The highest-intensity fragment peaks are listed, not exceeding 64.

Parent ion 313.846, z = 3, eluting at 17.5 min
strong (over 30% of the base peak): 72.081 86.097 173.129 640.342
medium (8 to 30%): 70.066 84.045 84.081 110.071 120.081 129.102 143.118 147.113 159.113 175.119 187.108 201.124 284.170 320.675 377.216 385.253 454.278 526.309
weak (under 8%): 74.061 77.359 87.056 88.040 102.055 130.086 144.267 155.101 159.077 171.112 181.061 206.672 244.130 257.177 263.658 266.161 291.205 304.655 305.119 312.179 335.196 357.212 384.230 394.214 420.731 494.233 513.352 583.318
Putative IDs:
1. VSLGEGIHK [very strong, 99%]
Calculated mass: 938.5185 Da; Protein match: Serpin domain-containing protein (PSYICH_LOCUS10733, A0A9P0GI92); Residues: 346-354; Species: Psylliodes chrysocephalus; Observed mass: 938.516 Da; Order taken from the database: G6-I7
Fragment matches:
V immonium	72.081
y1++	74.061
E-H2O immonium	84.045
K-NH3 immonium	84.081
L/I immonium	86.097
E immonium	102.055
H immonium	110.071
y1-H2O	129.102
y1-NH3	130.086
int LG-CO	143.118
y1	147.113
a2	159.113
int LG	171.112
int SL-CO	173.129
b2	187.108
int SL	201.124
y2-H2O	266.161
y2	284.170
y6++	320.675
b4	357.212
y7++	377.216
y8++	420.731
y4	454.278
y5	583.318
y6	640.342

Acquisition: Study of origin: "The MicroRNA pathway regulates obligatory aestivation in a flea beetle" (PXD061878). Sample: Psylliodes chrysocephalus. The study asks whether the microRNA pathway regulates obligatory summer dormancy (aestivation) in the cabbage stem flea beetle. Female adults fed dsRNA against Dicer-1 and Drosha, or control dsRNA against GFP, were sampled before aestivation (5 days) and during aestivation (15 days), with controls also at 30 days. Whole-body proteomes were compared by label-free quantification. The enzyme used for digestion was trypsin. Spectra were acquired by HCD fragmentation; the instrument was Q Exactive.